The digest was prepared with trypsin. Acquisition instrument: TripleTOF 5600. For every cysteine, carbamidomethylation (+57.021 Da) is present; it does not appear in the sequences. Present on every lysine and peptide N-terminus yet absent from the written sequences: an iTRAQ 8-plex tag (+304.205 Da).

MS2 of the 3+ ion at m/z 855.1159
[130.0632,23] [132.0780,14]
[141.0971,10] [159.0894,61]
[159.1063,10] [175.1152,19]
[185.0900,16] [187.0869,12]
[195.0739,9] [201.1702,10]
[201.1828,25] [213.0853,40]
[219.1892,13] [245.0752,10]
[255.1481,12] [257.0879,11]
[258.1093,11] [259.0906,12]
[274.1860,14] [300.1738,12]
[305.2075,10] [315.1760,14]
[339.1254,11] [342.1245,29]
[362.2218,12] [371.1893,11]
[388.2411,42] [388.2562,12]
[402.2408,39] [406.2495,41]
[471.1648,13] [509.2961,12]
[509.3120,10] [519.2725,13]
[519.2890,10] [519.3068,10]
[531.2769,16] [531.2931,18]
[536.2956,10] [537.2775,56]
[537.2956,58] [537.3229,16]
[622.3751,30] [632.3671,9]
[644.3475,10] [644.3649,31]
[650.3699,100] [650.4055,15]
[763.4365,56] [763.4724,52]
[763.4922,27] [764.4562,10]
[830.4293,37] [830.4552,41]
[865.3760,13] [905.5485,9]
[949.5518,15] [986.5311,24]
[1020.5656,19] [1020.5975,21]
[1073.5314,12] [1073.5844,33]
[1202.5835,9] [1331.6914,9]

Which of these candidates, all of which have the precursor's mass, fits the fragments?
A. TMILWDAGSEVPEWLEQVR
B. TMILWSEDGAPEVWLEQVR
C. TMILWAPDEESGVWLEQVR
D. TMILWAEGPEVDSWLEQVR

Choice C, TMILWAPDEESGVWLEQVR.

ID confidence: very high
Fragment annotation:
159.0894	imm. W
274.1860	y2
402.2408	y3
509.3120	a2
519.2890	b2-H2O
531.2931	y4
537.2956	b2
632.3671	b3-H2O
644.3649	y5
763.4724	b4
830.4552	y6
949.5518	b5
986.5311	y8
1020.5975	b6
1073.5844	y9